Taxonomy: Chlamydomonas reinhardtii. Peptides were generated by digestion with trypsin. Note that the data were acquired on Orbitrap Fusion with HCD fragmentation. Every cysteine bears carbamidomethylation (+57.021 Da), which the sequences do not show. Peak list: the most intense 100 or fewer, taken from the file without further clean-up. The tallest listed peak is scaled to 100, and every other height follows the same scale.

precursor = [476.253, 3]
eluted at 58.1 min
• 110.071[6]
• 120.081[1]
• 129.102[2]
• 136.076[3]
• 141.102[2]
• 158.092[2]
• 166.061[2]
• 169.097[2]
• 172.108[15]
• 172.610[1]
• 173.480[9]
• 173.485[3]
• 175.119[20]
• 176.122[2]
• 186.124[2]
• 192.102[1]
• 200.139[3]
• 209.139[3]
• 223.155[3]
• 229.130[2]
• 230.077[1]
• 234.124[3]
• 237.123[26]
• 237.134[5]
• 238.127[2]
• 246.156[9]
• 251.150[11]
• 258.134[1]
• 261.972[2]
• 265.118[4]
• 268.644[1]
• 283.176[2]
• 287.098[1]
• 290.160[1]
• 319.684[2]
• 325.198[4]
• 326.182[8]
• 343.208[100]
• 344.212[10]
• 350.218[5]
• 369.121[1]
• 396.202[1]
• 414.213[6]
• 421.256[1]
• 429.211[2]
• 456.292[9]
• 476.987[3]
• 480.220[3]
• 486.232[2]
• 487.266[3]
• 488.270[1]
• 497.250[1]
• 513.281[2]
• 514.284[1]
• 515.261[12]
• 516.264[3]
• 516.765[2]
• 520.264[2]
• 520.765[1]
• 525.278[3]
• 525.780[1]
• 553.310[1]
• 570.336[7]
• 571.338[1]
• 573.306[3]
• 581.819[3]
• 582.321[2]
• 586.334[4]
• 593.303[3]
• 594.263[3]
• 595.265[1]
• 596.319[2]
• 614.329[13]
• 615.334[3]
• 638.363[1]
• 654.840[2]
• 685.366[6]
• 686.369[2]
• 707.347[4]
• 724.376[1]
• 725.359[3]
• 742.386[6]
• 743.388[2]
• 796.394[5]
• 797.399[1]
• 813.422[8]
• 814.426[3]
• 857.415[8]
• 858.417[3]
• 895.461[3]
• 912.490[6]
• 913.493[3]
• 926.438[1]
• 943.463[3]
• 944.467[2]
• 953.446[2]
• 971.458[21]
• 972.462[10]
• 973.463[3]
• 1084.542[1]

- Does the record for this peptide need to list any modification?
  None.

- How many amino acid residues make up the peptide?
  Residue count: 13.

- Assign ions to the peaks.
  - H immonium, 110.071
- Y immonium, 136.076
- internal PA-CO, 141.102
- y1-NH3, 158.092
- internal PA, 169.097
- y3++, 172.108
- y3++ iso1, 172.610
- y1, 175.119
- y1 iso1, 176.122
- internal HV-CO, 209.139
- internal LH-CO, 223.155
- y2-NH3, 229.130
- internal DN, 230.077
- a2, 237.123
- internal HV, 237.134
- a2 iso1, 238.127
- y2, 246.156
- internal LH, 251.150
- b4++, 258.134
- b2, 265.118
- internal GDN, 287.098
- y3-H2O, 325.198
- y3-NH3, 326.182
- y3, 343.208
- y3 iso1, 344.212
- internal LHV, 350.218
- internal YLH, 414.213
- internal LHVA, 421.256
- b8++, 429.211
- y4, 456.292
- b9++, 486.232
- a4, 487.266
- a4 iso1, 488.270
- b4-H2O, 497.250
- internal YLHV, 513.281
- b4, 515.261
- b4 iso1, 516.264
- y10++, 525.278
- y10++ iso1, 525.780
- y5-NH3, 553.310
- y5, 570.336
- y5 iso1, 571.338
- y11-NH3++, 573.306
- y11++, 581.819
- y11++ iso1, 582.321
- a5, 586.334
- b5-H2O, 596.319
- b5, 614.329
- b5 iso1, 615.334
- y12-NH3++, 654.840
- b6, 685.366
- b6 iso1, 686.369
- b7-H2O, 724.376
- y7-NH3, 725.359
- b7, 742.386
- b7 iso1, 743.388
- y8-NH3, 796.394
- y8-NH3 iso1, 797.399
- y8, 813.422
- y8 iso1, 814.426
- b8, 857.415
- b8 iso1, 858.417
- y9-NH3, 895.461
- y9, 912.490
- y9 iso1, 913.493
- a9, 943.463
- a9 iso1, 944.467
- b9-H2O, 953.446
- b9, 971.458
- b9 iso1, 972.462
- b9 iso2, 973.463
- b10, 1084.542

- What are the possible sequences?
  TYLHVAGDNLPAR, 99%

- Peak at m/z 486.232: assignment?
  m/z 486.232 is assigned as b9++, that is, the first 9 residues (TYLHVAGDN), charge 2+.

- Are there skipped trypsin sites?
  None were missed.